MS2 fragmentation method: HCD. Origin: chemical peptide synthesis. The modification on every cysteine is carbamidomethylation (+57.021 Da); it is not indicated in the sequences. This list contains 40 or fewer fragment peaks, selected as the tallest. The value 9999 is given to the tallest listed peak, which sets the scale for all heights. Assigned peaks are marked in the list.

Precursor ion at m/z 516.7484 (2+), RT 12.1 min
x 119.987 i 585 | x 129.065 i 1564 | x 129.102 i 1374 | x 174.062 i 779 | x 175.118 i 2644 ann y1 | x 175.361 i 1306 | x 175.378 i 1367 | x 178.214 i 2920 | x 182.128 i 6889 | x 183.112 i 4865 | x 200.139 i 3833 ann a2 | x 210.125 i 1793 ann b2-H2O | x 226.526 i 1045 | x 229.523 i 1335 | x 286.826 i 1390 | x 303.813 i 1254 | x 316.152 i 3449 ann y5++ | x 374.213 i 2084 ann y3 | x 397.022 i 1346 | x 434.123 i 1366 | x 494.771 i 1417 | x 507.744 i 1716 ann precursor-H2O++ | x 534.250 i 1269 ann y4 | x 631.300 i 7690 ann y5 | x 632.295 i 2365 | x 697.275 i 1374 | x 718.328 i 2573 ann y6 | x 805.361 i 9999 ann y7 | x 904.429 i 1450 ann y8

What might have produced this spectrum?
#1 QVSSPCAQR | 0.99

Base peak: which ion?
Ion: y7. m/z: 805.361. Corresponds to the last 7 residues (SSPCAQR), charge 1+.

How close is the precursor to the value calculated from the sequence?
We calculate m/z 516.7482, so the error is +0.4 ppm.